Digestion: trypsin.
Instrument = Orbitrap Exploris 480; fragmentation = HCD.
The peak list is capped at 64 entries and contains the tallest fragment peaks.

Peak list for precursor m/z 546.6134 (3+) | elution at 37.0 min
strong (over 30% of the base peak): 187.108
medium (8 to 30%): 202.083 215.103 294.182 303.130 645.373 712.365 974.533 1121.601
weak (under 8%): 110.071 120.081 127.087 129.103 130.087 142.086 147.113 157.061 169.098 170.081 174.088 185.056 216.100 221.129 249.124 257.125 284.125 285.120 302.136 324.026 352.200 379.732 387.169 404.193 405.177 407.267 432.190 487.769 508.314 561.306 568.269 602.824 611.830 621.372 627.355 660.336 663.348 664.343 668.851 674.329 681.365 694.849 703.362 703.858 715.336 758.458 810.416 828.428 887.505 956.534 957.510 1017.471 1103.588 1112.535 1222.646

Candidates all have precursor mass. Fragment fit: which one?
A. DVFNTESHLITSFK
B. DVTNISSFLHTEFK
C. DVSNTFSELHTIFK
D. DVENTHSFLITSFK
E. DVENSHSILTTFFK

C.

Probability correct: 99%
Marked peaks:
y(1)	147.11
y(2)	294.18
y(3)	407.27
y(4)	508.31
y(5)	645.37
y(6)	758.46
y(6)^2+	379.73
y(7)	887.51
y(8)	974.53
y(8)^2+	487.77
y(9)	1121.60
y(9)^2+	561.31
y(10)	1222.65
y(10)^2+	611.83
y(11)^2+	668.85
y(12)^2+	712.37
b(2)	215.10
b(3)	302.14
y(1)-18	129.10
y(1)-17	130.09
y(8)-17	957.51
y(9)-18	1103.59
y(10)-18^2+	602.82
y(11)-17^2+	660.34
y(12)-18^2+	703.36
y(12)-17^2+	703.86
b(3)-18	284.13
a(2)	187.11
internal-SN-28	174.09
internal-SN	202.08
internal-NT	216.10
internal-TF-28	221.13
internal-TF	249.12
internal-SNT-18	285.12
internal-SNT	303.13
internal-LHT	352.20
imm(H)	110.07
imm(F)	120.08